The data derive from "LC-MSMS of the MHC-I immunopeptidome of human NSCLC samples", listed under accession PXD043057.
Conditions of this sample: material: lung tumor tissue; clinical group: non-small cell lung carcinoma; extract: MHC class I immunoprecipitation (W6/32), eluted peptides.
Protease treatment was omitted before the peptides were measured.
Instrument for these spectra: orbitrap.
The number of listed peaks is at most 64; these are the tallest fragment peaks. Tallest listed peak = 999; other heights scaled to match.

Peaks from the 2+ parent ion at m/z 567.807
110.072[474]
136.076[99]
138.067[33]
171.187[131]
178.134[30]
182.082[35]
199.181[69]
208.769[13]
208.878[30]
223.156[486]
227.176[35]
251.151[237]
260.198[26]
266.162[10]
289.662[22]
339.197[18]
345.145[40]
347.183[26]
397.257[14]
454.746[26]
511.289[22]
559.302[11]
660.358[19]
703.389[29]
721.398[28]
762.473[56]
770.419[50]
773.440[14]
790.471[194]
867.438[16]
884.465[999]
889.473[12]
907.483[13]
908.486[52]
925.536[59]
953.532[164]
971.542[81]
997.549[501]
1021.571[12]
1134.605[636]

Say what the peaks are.
182.08: y1, 345.15: y2, 770.42: y6, 884.47: y7, 997.55: y8, 251.15: b2, 289.66: b5++, 339.20: b6++, 790.47: b7, 953.53: b8, 867.44: y7-NH3, 347.18: b3-H2O, 660.36: b6-NH3, 773.44: b7-NH3, 223.16: a2, 762.47: a7, 925.54: a8, 1134.61: prec, 110.07: immonium H, 136.08: immonium Y

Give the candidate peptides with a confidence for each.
{"HINGRVLYY": 0.99}